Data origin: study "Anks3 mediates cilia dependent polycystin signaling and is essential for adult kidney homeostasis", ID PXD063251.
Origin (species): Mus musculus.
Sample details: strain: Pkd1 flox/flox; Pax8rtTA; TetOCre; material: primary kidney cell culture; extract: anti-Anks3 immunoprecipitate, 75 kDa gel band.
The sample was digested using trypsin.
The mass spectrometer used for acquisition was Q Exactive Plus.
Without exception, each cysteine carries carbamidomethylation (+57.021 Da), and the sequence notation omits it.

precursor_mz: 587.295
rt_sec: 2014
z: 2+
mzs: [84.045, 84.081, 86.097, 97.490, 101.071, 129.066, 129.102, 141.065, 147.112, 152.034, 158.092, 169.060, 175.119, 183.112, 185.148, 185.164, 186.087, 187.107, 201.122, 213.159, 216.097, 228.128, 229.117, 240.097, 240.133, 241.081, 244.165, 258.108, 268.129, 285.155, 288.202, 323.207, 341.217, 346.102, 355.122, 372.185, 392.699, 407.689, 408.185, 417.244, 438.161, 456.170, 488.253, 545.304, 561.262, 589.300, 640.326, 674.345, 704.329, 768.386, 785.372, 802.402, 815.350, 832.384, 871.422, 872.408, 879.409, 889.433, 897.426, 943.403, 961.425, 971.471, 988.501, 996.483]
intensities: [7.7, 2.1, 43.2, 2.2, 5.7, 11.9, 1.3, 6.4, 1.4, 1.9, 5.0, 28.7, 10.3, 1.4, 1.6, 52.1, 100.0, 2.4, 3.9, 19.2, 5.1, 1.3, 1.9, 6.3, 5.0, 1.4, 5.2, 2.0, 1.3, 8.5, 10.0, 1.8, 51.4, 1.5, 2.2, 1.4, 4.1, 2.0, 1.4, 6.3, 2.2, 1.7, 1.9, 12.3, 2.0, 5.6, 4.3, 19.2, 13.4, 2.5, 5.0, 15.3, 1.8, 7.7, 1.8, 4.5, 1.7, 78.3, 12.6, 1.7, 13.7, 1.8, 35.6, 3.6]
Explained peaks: imm(E-H2O) at 84.045 | imm(L/I) at 86.097 | imm(Q) at 101.071 | a2 at 158.092 | b2-NH3 at 169.060 | y1 at 175.119 | b2 at 186.087 | internal-VS at 187.107 | internal-SQ at 216.097 | internal-QE-H2O at 240.097 | internal-QE at 258.108 | b3-NH3 at 268.129 | b3 at 285.155 | y2 at 288.202 | b4 at 372.185 | y6-H2O^2 at 392.699 | y3 at 417.244 | y4 at 545.304 | y5 at 674.345 | y6-NH3 at 785.372 | y6 at 802.402 | y7-H2O at 871.422 | y7-NH3 at 872.408 | y7 at 889.433 | y8-NH3 at 971.471 | y8 at 988.501
Proposed peptides: {"GQVSQEQELR": "almost certain, 99%"}
Chemical formula: C47H80N16O19; Calculated monoisotopic mass: 1172.5786 Da; Backbone bonds with an ion: 8 of 9; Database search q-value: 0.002; Species: Mus musculus; Precursor neutral mass: 1172.575 Da; Stretches of unproven order: G1-Q2
Further peaks fit a co-eluting peptide: IVEQDTM[Oxidation]PPK (2+), giving y1 at 147.112 | b2 at 213.159 | y2 at 244.165 | y3 at 341.217 | y4 at 488.253 | y5 at 589.300 | y6 at 704.329 | y7 at 832.384 | y8 at 961.425